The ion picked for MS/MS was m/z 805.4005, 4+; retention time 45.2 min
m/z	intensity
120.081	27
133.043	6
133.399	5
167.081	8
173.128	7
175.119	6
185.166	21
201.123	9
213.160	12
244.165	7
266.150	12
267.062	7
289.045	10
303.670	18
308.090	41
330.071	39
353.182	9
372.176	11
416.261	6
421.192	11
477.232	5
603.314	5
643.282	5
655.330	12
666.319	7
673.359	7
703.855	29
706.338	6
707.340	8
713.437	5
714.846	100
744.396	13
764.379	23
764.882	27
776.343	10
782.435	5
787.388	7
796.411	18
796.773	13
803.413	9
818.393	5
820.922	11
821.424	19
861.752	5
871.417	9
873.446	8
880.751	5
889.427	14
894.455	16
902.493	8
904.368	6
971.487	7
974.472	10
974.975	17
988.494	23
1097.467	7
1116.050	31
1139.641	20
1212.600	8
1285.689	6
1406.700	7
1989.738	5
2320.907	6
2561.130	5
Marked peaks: none
Suggested sequence: no confident match
Observed mass: 3217.573 Da

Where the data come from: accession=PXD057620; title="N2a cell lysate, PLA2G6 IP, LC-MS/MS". The sample was prepared from Mus musculus. Experimental condition: strain: N2a; material: cell lysate; treatment: PLA2G6 antibody pull-down; medium: DMEM with 10% fetal bovine serum; extract: co-immunoprecipitation, in-gel trypsin digest. The proteins were cleaved with trypsin. Acquired on Q Exactive with HCD.